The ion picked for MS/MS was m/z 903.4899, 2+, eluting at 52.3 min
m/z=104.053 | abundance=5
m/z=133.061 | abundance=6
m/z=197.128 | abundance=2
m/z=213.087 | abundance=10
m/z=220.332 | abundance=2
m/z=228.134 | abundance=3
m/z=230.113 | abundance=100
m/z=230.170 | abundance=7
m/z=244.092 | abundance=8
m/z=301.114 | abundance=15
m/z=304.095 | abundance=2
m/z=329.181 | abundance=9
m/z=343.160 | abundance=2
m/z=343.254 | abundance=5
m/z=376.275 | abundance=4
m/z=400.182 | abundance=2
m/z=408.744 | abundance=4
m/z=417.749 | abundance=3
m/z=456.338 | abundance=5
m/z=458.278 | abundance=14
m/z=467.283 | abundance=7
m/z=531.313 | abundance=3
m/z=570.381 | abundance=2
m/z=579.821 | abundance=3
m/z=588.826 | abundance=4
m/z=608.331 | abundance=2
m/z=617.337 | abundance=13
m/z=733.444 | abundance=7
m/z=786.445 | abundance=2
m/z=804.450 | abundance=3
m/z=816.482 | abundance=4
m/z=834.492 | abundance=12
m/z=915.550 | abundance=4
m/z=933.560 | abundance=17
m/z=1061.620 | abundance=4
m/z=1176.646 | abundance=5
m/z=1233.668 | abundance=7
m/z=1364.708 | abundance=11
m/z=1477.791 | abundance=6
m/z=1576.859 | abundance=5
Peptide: (+229.16)-IIGGYTVQDGMIVPN (prob. 99%)
Mods: a TMT 6/10/11-plex tag on the N-terminus
Elemental formula: C78[13C]4H133N18[15N]O24S
Error: +3.1 ppm
Intensity explained: 81%
Cleavages seen: 13 of 14
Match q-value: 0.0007
Observed mass: 1804.965 Da
Specificity: one end was not made by the enzyme
Order not shown by the fragments: none
Interpreted peaks:
* 104.053 = imm. M
* 133.061 = y1
* 197.128 = internal VP
* 213.087 = y2-17
* 228.134 = internal VQ
* 230.113 = y2
* 230.170 = whole tag
* 244.092 = internal QD
* 301.114 = internal QDG
* 304.095 = internal DGM
* 329.181 = y3
* 343.160 = internal VQD
* 343.254 = b1
* 400.182 = internal VQDG
* 456.338 = b2
* 570.381 = b4
* 733.444 = b5
* 816.482 = b6-18
* 834.492 = b6
* 915.550 = b7-18
* 933.560 = b7
* 1061.620 = b8
* 1176.646 = b9
* 1233.668 = b10
* 1364.708 = b11
* 1477.791 = b12
* 1576.859 = b13

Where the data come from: Origin (species): Oceanidesulfovibrio marinus. Sample details: run type: fraction series; strain: CS1; material: cells. The peptides come from proteins digested with trypsin. Run on Q Exactive Plus, fragmented with HCD.